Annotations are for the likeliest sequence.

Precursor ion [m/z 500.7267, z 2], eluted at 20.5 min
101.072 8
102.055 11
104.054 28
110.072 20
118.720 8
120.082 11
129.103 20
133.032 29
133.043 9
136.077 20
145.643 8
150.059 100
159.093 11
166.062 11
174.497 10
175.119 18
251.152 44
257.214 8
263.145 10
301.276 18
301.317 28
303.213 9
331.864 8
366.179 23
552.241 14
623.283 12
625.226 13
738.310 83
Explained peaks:
m/z 150.059: y1+
m/z 738.310: b7+
m/z 251.152: b2+
m/z 104.054: imm(M)
m/z 366.179: b3+
m/z 110.072: imm(H)
m/z 552.241: b5+
m/z 623.283: b6+
m/z 102.055: imm(E)
m/z 263.145: y2+
Sequence: IHDGEADIM
Assignment confidence: 0.99
Mods: none; Formula: C41H65N11O16S; Theoretical neutral mass: 999.4331 Da; Precursor mass error: +5.7 ppm; Intensity explained: 58%; Measured neutral mass: 999.439 Da; Specificity: one end was not made by the enzyme

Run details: In terms of species, the sample is from Homo sapiens. Sample details: material: explant culture medium; clinical group: normal (Collins grade 0-1); treatment: no treatment; time: pooled medium days 3-21; medium: low-glucose phenol red-free DMEM. Peptides were produced with trypsin as the protease. Mass spectrometer: Q Exactive HF-X. Fragmentation method: HCD.